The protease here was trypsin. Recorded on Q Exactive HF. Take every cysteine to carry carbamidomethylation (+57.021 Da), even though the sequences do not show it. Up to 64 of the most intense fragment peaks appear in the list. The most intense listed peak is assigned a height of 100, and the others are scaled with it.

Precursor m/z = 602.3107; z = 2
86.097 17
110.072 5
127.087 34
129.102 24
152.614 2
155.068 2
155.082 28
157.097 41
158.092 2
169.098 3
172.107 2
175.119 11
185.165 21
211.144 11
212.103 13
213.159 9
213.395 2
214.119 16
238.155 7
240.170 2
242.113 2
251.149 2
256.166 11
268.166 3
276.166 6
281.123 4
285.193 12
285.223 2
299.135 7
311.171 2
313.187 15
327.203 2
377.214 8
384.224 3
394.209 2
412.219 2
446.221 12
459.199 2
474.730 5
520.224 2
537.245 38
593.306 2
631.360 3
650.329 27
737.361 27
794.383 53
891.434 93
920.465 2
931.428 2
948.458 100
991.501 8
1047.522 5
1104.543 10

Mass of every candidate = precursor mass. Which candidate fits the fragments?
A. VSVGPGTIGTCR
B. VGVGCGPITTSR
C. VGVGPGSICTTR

Chosen: C (VGVGPGSICTTR).

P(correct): 0.99
Peak annotations: 948.46 -> y9; 891.43 -> y8; 794.38 -> y7; 157.10 -> b2; 537.25 -> y4; 127.09 -> internal GP-CO; 155.08 -> internal GP; 737.36 -> y6; 650.33 -> y5; 129.10 -> a2; 86.10 -> immonium L/I; 214.12 -> internal GVG; 313.19 -> b4; 212.10 -> internal GPG; 446.22 -> y8 2+; 285.19 -> a4; 175.12 -> y1; 256.17 -> b3; 1104.54 -> y11; 377.21 -> y3; 238.16 -> b3-H2O; 299.14 -> internal GPGS; 276.17 -> y2; 474.73 -> y9 2+; 1047.52 -> y10; 242.11 -> internal PGS; 311.17 -> internal GVGP; 931.43 -> y9-NH3; 593.31 -> prec-H2O 2+; 520.22 -> y4-NH3; 158.09 -> y1-NH3